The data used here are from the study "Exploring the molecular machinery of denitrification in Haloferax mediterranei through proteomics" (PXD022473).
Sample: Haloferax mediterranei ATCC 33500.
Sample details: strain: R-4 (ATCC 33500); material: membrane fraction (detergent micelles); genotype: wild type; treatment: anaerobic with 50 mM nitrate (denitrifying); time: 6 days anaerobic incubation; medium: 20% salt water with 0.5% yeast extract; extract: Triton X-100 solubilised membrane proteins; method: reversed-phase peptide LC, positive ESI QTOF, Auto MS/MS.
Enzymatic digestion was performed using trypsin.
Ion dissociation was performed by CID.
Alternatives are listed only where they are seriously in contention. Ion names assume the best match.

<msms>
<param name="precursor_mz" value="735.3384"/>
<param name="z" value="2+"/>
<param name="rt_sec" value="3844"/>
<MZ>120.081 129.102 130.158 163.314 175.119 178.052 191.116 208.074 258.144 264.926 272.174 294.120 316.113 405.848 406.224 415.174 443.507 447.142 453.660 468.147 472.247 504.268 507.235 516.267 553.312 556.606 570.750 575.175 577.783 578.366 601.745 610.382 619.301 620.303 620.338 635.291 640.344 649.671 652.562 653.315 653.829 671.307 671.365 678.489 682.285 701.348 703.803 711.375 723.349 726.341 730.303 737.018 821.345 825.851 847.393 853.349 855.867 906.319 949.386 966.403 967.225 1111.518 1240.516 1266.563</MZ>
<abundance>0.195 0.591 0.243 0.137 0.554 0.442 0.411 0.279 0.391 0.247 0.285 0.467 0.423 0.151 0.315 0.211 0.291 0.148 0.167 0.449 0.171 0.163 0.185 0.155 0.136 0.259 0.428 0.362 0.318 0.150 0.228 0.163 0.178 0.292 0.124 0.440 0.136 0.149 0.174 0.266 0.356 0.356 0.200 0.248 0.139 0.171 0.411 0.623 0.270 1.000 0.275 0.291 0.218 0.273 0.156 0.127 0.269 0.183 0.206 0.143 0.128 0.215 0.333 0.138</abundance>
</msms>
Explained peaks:
m/z 175.119: y1 +R
m/z 504.268: y4 +ETV
m/z 619.301: y5 +D
m/z 577.783: y10²⁺
m/z 635.291: y11²⁺ +D
m/z 316.113: b3 +EAD
m/z 415.174: b4 +V
m/z 966.403: b9
m/z 701.348: y6-NH3
m/z 726.341: prec-H2O²⁺
Leading candidate: EADVSDLVDETVR, carrying a sodium ion in place of a proton (+21.982 Da) at an undetermined site (0.90)
Source protein: 3-oxoacyl-ACP reductase (fabG3, I3R4S0) | Protein positions: 67-79 | Protein's organism: Haloferax mediterranei